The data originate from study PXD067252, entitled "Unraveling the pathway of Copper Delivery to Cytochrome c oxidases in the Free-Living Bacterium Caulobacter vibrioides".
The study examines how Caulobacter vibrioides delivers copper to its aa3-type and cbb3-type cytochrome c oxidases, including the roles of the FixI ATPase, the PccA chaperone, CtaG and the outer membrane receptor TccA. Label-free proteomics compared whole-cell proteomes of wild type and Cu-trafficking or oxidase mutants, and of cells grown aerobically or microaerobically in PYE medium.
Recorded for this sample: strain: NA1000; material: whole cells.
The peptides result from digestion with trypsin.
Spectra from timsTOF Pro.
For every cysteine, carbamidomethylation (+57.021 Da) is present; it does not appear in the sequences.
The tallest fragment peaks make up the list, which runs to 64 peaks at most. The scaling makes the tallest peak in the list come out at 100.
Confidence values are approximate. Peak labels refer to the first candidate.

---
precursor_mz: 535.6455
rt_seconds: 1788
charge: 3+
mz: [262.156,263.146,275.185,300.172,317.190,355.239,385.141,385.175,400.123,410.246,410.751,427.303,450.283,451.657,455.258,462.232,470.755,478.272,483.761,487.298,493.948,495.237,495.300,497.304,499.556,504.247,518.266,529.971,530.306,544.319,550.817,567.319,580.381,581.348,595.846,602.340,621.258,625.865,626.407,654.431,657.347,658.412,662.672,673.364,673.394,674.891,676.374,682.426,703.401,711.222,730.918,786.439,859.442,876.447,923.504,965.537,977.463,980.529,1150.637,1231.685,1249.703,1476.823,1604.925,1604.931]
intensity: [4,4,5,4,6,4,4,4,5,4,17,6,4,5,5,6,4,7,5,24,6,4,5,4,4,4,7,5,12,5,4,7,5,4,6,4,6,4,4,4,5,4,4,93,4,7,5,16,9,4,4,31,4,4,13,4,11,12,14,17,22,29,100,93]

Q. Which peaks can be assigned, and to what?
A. {"317.190": "y(3) +AAR", "487.298": "y(5) +AV", "673.364": "y(7) +GE", "923.504": "y(9) +HI", "980.529": "y(10) +G", "1150.637": "y(12) +GL", "1249.703": "y(13) +V", "674.891": "y(14)^2 +V", "703.401": "y(15)^2 +G", "1476.823": "y(16) +A", "682.426": "b(8)", "410.246": "b(9)^2 +H", "495.300": "b(11)^2 +IG", "1231.685": "y(13)-H2O", "550.817": "b(12)-H2O^2", "654.431": "a(8)", "529.971": "prec-NH3^3", "1604.925": "prec"}

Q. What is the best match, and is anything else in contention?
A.
  KAGVVGLGHIGEAVAAR, probability 0.99

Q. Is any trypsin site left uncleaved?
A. The missed-cleavage count is 1, with no cut after K1.